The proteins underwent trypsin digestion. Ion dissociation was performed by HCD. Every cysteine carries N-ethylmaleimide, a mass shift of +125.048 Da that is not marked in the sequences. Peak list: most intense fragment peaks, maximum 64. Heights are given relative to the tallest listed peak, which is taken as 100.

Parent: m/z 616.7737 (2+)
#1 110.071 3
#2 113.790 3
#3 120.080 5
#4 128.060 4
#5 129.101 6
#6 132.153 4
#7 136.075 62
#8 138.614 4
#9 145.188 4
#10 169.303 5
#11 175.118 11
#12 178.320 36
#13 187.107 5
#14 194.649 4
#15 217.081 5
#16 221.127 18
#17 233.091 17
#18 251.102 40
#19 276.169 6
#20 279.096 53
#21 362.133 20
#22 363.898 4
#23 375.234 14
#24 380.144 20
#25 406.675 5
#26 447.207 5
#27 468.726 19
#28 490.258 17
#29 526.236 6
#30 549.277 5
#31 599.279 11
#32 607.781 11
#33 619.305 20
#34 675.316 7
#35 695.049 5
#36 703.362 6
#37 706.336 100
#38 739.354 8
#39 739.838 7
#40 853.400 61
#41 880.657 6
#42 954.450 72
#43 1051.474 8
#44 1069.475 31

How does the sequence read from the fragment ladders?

At charge 2+, a precursor m/z of 616.7737 gives a neutral mass of 1231.533 Da.

y ladder, starting at 19.018 for water plus a proton, read from the C-terminus:
y1 175.118: +156.100 = R
y2 276.169: +101.051 = T
y3 375.234: +99.065 = V
y4 490.258: +115.024 = D
y5 619.305: +129.047 = E
y6 706.336: +87.031 = S
y7 853.400: +147.064 = F
y8 954.450: +101.050 = T
y9 1069.475: +115.025 = D
Whole peptide (MH+) minus the last y ion: 163.07 = Y

The b series goes from the N-terminus, and its starting value is a proton (1.007):
b2 279.096: +278.089 = a gap that could be D + Y, or M + M(+15.99)
b3 380.144: +101.048 = T

matched_peptide = YDTFSEDVTR; calculated_mass = 1231.536 Da.

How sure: 99%
Fragment annotation: {"y1 +R": 175.118, "y2 +T": 276.169, "y3 +V": 375.234, "y4 +D": 490.258, "y5 +E": 619.305, "y6 +S": 706.336, "y7 +F": 853.400, "y8 +T": 954.450, "y9 +D": 1069.475, "b2 +YD": 279.096, "b3 +T": 380.144, "y8-H2O++": 468.726, "y9-H2O": 1051.474, "y9-H2O++": 526.236, "b3-H2O": 362.133, "a2": 251.102, "int DT": 217.081, "imm(F)": 120.080, "imm(Y)": 136.075}